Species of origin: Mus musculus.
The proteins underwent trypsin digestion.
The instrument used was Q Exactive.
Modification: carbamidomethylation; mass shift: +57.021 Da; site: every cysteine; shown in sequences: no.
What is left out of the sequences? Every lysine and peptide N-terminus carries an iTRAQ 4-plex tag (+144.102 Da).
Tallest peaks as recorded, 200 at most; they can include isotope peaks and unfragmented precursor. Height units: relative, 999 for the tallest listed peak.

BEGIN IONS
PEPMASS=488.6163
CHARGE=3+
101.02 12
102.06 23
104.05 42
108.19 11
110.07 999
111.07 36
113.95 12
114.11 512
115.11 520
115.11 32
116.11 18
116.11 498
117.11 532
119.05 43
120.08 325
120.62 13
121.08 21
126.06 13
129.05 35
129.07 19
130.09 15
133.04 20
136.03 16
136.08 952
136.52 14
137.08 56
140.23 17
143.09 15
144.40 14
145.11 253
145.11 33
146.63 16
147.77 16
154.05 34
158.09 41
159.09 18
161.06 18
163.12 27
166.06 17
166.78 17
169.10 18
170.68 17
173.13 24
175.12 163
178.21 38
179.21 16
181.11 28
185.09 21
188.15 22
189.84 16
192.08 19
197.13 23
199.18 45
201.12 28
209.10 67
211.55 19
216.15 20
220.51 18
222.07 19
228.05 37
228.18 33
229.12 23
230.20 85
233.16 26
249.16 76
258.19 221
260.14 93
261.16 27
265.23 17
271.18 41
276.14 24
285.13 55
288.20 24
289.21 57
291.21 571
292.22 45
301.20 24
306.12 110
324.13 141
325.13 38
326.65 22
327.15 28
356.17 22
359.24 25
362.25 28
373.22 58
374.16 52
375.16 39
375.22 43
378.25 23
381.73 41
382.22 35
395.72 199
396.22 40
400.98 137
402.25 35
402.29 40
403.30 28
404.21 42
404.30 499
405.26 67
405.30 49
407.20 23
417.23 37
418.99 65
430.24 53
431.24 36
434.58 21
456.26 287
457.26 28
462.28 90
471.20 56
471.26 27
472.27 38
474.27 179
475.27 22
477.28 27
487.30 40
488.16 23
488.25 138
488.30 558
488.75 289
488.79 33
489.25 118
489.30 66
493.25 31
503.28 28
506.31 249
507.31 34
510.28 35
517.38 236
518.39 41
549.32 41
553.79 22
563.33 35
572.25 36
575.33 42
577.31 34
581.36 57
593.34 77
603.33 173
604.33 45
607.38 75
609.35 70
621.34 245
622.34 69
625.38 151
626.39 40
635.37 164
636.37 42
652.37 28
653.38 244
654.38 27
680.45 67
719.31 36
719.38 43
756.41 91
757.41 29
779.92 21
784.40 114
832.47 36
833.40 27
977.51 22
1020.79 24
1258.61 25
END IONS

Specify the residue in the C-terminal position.
K, lysine.

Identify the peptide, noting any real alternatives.
  DLTFYYLIK [0.99]

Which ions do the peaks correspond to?
136.08 immonium Y, 291.21 y1, 117.11 tag reporter, 115.11 tag reporter, 114.11 tag reporter, 404.30 y2, 116.11 tag reporter, 120.08 immonium F, 456.26 b3-18, 145.11 intact tag, 621.34 b4, 517.38 y3, 474.27 b3, 603.33 b4-18, 784.40 b5, 260.14 b1, 756.41 a5, 593.34 a4, 622.34 b4 M+1, 680.45 y4, 373.22 b2, 137.08 immonium Y M+1, 405.30 y2 M+1, 604.33 b4-18 M+1, 292.22 y1 M+1, 518.39 y3 M+1, 115.11 tag reporter, 757.41 a5 M+1, 457.26 b3-18 M+1, 475.27 b3 M+1, 121.08 immonium F M+1, 116.11 tag reporter

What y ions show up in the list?
y1, y2, y3 and y4.

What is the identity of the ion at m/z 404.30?
Peak m/z 404.30 -> y2: the last 2 residues (IK), charge 1+.